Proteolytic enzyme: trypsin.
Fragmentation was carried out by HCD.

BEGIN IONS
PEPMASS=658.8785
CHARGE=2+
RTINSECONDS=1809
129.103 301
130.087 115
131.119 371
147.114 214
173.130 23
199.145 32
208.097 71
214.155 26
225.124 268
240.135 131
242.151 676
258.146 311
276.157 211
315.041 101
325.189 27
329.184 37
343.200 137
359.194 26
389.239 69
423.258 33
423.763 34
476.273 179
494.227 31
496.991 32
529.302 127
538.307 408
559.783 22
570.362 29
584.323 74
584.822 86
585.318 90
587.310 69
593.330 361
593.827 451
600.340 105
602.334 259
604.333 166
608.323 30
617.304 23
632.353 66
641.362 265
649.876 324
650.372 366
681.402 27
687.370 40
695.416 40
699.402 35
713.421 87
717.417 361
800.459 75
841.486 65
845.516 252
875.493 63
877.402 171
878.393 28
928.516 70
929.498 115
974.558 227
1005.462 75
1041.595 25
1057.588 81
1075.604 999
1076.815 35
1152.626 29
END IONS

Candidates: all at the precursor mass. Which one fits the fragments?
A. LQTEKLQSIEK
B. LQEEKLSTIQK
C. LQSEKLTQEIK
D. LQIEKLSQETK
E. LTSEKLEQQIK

A, namely LQTEKLQSIEK. Matches (b and y ions) = 19 for A, 6 for B, 10 for C, 5 for D and 3 for E.

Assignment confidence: confident
Marked peaks:
m/z 129.10: y1-H2O
m/z 130.09: y1-NH3
m/z 147.11: y1
m/z 214.16: a2
m/z 225.12: b2-NH3
m/z 242.15: b2
m/z 258.15: y2-H2O
m/z 276.16: y2
m/z 325.19: b3-H2O
m/z 329.18: internal LQS
m/z 343.20: b3
m/z 359.19: internal TEK
m/z 389.24: y3
m/z 423.26: y7++
m/z 423.76: y7++ 13C
m/z 476.27: y4
m/z 529.30: y9-H2O++
m/z 538.31: y9++
m/z 587.31: y5-NH3
m/z 593.33: y10-H2O++
m/z 593.83: y10-NH3++
m/z 600.34: b5
m/z 602.33: y10++
m/z 604.33: y5
m/z 649.88: p-H2O++
m/z 650.37: p-NH3++
m/z 695.42: b6-H2O
m/z 699.40: y6-H2O
m/z 713.42: b6
m/z 717.42: y6
m/z 841.49: b7
m/z 845.52: y7
m/z 928.52: b8
m/z 974.56: y8
m/z 1041.60: b9
m/z 1057.59: y9-H2O
m/z 1075.60: y9
m/z 1152.63: b10-H2O